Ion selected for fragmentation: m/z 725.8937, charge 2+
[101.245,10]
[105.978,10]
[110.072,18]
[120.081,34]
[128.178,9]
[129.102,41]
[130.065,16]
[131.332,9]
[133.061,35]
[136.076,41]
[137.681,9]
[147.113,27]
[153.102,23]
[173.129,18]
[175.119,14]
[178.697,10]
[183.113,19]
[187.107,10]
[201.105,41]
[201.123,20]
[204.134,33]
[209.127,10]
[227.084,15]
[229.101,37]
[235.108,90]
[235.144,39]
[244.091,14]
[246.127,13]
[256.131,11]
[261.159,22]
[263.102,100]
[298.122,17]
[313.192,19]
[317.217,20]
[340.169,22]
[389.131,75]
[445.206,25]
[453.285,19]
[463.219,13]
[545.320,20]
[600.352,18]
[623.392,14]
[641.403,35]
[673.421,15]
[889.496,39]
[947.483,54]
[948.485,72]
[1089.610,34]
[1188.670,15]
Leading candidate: DFVTVTDKDLLGK 99%
Modified residues: none; Measured neutral mass: 1449.773 Da
Identified fragments: 120.081 immonium F, 129.102 y1-H2O, 147.113 y1, 187.107 y2-NH3, 204.134 y2, 235.108 a2, 263.102 b2, 317.217 y3, 445.206 b4-H2O, 463.219 b4, 545.320 y5, 673.421 y6, 889.496 y8, 1089.610 y10, 1188.670 y11

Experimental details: Enzyme: trypsin. Spectra were acquired by HCD fragmentation; the instrument was Q Exactive HF.